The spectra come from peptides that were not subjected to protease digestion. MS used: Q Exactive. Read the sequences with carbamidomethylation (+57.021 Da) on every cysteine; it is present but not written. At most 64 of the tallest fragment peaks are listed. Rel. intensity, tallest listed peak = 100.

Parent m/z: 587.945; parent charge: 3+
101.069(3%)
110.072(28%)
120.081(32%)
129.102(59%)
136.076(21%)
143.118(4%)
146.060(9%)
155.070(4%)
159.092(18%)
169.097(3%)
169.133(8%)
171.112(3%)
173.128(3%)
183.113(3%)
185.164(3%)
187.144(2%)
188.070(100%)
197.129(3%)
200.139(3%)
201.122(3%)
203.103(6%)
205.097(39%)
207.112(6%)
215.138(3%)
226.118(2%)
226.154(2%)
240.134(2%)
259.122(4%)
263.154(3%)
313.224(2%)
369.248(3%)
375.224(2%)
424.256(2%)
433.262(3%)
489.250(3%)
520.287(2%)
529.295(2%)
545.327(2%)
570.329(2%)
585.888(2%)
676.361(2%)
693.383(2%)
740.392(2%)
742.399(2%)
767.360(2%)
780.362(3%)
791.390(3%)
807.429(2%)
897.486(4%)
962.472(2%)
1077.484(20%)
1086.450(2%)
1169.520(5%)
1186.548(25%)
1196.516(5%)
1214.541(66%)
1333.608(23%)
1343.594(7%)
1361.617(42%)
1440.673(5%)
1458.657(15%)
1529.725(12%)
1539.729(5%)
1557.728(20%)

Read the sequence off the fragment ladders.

The precursor has m/z 587.945 and charge 3+, which gives a neutral mass of 1760.813 Da.

With a proton (1.007) as the starting point, the b ladder from the N-terminus reads:
b2 200.139: +199.132 = a gap that could be A + K
b3 313.224: +113.085 = L/I
b5 529.295: +216.071 = a gap that could be D + T, or E + S
b6 676.361: +147.066 = F
b7 791.390: +115.029 = D
b9 962.472: +171.082 = a gap that could be G + N
b10 1077.484: +115.012 = D
b11 1214.541: +137.057 = H
b12 1361.617: +147.076 = F
b13 1458.657: +97.040 = P
b14 1557.728: +99.071 = V
Last b ion to whole peptide (MH+, less water): 186.08 = W

Combined: [199.132 Da]L[216.071 Da]FD[171.082 Da]DHFPVW. These steps give only the mass of each gap. L stands for leucine or isoleucine, which have the same mass.

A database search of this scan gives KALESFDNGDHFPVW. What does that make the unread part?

199.132 = KA (calculated 199.132)
216.071 = ES (calculated 216.075)
171.082 = NG (calculated 171.064)
Whole peptide: calculated 1760.816 Da, measured 1760.813.

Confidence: near certain, 99%
Peak labels: imm(H) 110.072, imm(F) 120.081, imm(W) 159.092, PV-CO internal 169.133, b2-NH3 183.113, PV internal 197.129, b2 200.139, y1 205.097, b3 313.224, b4-H2O 424.256, b5 529.295, b6 676.361, b7 791.390, b9 962.472, b10 1077.484, y9 1086.450, a11 1186.548, b11-H2O 1196.516, b11 1214.541, a12 1333.608, b12-H2O 1343.594, b12 1361.617, b13-H2O 1440.673, b13 1458.657, a14 1529.725, b14-H2O 1539.729, b14 1557.728